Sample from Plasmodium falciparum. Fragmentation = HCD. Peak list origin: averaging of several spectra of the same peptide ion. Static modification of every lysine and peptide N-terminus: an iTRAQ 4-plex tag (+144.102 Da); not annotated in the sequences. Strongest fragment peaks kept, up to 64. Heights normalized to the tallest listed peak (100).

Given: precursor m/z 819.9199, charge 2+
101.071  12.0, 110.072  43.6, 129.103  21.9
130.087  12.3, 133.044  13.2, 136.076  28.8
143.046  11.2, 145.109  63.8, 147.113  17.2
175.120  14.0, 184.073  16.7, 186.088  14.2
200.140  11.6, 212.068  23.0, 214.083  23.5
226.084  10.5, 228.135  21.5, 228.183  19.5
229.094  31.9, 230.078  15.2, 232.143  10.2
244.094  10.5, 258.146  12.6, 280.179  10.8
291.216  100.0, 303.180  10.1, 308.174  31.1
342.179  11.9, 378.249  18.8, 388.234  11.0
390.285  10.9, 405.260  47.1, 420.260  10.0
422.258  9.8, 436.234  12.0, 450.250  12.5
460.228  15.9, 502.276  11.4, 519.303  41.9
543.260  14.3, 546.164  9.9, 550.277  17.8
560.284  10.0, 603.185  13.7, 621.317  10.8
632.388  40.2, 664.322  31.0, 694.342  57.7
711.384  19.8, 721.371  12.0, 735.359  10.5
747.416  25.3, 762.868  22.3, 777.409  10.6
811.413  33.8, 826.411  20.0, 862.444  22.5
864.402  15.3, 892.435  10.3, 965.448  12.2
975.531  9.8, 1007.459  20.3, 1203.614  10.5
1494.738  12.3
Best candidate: YQNNIDDINNK (confidence 0.99)
Modified residues: only the fixed ones; Calculated mass: 1637.8253 Da; Explained intensity: 52%; Bond coverage: 10 of 10
Explained peaks: y1 at 291.216, cleaved tag at 145.109, y2 at 405.260, y3 at 519.303, y4 at 632.388, precursor-NH3 2+ at 811.413, int. NN at 229.094, b1 at 308.174, b4 at 664.322, imm. Y at 136.076, y5 at 747.416, y6 at 862.444, int. NI at 228.135, b7 at 1007.459, b3 at 550.277, b2 at 436.234, imm. Q at 101.071, int. NNI at 342.179, int. NI-CO at 200.140, y3-NH3 at 502.276, y2-NH3 at 388.234, a1 at 280.179, b5 at 777.409, y9 at 1203.614, b6 at 892.435, y7 at 975.531